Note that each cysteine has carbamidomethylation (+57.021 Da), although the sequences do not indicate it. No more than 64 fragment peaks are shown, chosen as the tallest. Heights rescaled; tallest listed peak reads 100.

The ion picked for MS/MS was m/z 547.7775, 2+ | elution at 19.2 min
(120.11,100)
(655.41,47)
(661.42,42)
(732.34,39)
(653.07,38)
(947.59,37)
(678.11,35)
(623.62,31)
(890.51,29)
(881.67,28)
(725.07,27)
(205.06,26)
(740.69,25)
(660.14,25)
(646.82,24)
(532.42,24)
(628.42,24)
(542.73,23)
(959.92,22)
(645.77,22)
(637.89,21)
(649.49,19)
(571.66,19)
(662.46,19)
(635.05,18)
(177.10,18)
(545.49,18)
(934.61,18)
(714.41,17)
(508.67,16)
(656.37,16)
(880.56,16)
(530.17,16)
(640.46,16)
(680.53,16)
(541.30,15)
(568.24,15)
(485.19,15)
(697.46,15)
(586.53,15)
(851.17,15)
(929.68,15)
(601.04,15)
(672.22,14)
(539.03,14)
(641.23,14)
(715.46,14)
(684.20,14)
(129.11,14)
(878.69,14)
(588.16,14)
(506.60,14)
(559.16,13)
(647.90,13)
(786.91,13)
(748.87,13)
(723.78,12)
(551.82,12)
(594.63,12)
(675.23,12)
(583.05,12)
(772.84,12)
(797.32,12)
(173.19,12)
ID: FGGTSLANAEK, near certain, 99%
PTMs: none; Formula: C47H75N13O17; Monoisotopic mass: 1093.5404 Da; Mass error: +0.1 ppm; Bonds covered: 4 of 10; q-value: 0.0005; Protein match: Bifunctional aspartokinase/homoserine dehydrogenase (thrA, P57290); Protein positions: 6-16; Measured neutral mass: 1093.540 Da; Order taken from the database: G3-T4, S5-L6, A7-K11
Assignments: y7 at 732.34, y10 at 947.59, y9 at 890.51, b2 at 205.06, y5 at 532.42, y6-NH3 at 628.42, a2 at 177.10, y7-H2O at 714.41, parent-H2O^2 at 539.03, y1-H2O at 129.11

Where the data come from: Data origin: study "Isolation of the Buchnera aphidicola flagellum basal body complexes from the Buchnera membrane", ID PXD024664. The sample was prepared from Buchnera aphidicola str. APS (Acyrthosiphon pisum). Buchnera cells isolated from pea aphids, lysed (lysozyme, EDTA, Triton, DNase), pH 10, 5000g spins, 30,000g pellet in TET buffer; SDS-PAGE bands excised; C18 nanoLC-MS/MS on Orbitrap Fusion, HCD; SEQUEST/Proteome Discoverer. Sample conditions: strain: APS (symbiont of Acyrthosiphon pisum); material: Buchnera cells isolated from pea aphids; host: Acyrthosiphon pisum line LSR1, 4th instar. The peptides come from proteins digested with trypsin. Instrument for these spectra: Orbitrap Fusion. Fragment tolerance: 0.5 m/z.